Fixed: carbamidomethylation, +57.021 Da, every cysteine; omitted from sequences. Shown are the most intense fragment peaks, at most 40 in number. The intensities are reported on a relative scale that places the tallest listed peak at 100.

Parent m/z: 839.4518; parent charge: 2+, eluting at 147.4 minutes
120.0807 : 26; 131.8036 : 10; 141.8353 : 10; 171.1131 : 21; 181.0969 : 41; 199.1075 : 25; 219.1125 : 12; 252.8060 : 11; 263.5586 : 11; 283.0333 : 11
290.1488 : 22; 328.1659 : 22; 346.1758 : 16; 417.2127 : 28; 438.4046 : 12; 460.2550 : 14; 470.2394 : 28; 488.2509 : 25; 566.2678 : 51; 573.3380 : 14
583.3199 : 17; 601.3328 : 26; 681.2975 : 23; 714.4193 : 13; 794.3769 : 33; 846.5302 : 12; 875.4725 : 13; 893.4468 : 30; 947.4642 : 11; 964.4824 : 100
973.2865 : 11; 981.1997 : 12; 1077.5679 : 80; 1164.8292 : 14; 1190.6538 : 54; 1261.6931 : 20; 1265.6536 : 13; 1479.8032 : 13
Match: PTFAALLAVLDNYNR
Probability: 99%
Alternatives: nothing close
Modifications: none
Formula: C77H120N20O22
Monoisotopic mass: 1676.8886 Da
Matched intensity: 84%
Backbone bonds with an ion: 10 of 14
Protein match: Uridylate-specific endoribonuclease (ENDOU, A0A671TIF3)
Position in protein: 185-199
Species: Sparus aurata
Observed mass: 1676.889 Da
Stretches of unproven order: P1-T2, N12-R15
Peak assignments:
566.2678	y4
681.2975	y5
794.3769	y6
893.4468	y7
964.4824	y8
1077.5679	y9
1190.6538	y10
1261.6931	y11
1479.8032	y13
199.1075	b2
346.1758	b3
417.2127	b4
488.2509	b5
601.3328	b6
714.4193	b7
947.4642	y8-NH3
181.0969	b2-H2O
328.1659	b3-H2O
470.2394	b5-H2O
583.3199	b6-H2O
171.1131	a2
460.2550	a5
573.3380	a6
219.1125	int FA
290.1488	int FAA
120.0807	imm F

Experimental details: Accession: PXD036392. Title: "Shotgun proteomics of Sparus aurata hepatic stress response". Species of origin: Sparus aurata. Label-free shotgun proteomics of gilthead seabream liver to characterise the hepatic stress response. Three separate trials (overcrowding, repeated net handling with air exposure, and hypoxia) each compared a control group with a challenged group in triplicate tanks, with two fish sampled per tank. Proteolytic enzyme: trypsin. MS used: Q Exactive.